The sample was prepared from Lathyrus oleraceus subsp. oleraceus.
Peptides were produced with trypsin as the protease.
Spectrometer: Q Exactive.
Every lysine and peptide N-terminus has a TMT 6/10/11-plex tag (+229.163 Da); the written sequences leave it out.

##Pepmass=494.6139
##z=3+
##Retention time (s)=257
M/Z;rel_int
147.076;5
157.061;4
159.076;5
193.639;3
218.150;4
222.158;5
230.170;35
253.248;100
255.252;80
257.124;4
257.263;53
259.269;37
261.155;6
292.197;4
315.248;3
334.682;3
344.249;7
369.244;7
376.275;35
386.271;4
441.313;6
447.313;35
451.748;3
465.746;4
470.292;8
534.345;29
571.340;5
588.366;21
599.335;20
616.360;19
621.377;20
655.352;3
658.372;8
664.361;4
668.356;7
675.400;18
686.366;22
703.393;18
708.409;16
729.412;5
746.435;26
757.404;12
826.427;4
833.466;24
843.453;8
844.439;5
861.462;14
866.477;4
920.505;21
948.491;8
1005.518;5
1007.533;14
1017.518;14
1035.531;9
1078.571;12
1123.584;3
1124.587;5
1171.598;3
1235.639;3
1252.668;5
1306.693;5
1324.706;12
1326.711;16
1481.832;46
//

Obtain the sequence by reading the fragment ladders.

Precursor m/z 494.6139 at 3+ works out to 1480.820 Da neutral mass.

For the y series, read from the C-terminus and start from water plus a proton (19.018):
y1 376.275: +357.257 = K(+229.16)
y2 447.313: +71.038 = A
y3 534.345: +87.032 = S
y4 621.377: +87.032 = S
y5 708.409: +87.032 = S
y7 866.477: +158.068 = perhaps A + S, or G + T (order unknown)
From: last y ion; to: whole peptide (MH+); difference: 615.35 = a gap, not read here

Series: b; read from: N-terminus; start: a proton (1.007):
b1 386.271: +385.264 = R with the terminal +229.16
b3 616.360: +230.089 = perhaps E + T, or M + V (order unknown)
b4 703.393: +87.033 = S
b6 861.462: +158.069 = perhaps A + S, or G + T (order unknown)
b7 948.491: +87.029 = S
b8 1035.531: +87.040 = S
Difference between MH+ less water and the last b ion: 428.29 = perhaps A + K(+229.16) (order unknown)

Given the precursor mass, the b ion at 703.393 and the y ion at 708.409 break bonds that are 71.03 apart: A

These steps get as far as R(230.089 Da)SASSSAK, leaving the gaps open.

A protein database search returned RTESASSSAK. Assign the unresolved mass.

- TE: calculated 230.090, observed 230.089
Calculated mass 1480.825 Da; observed 1480.820 Da.

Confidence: 99%
Peak labels:
193.639: b1 2+
230.170: whole tag
376.275: y1
386.271: b1
447.313: y2
465.746: b7-H2O 2+
470.292: b2-NH3
534.345: y3
588.366: a3
599.335: b3-NH3
616.360: b3
621.377: y4
675.400: a4
686.366: b4-NH3
703.393: b4
708.409: y5
757.404: b5-NH3
833.466: a6
843.453: b6-H2O
844.439: b6-NH3
861.462: b6
866.477: y7
920.505: a7
948.491: b7
1007.533: a8
1017.518: b8-H2O
1035.531: b8
1481.832: prec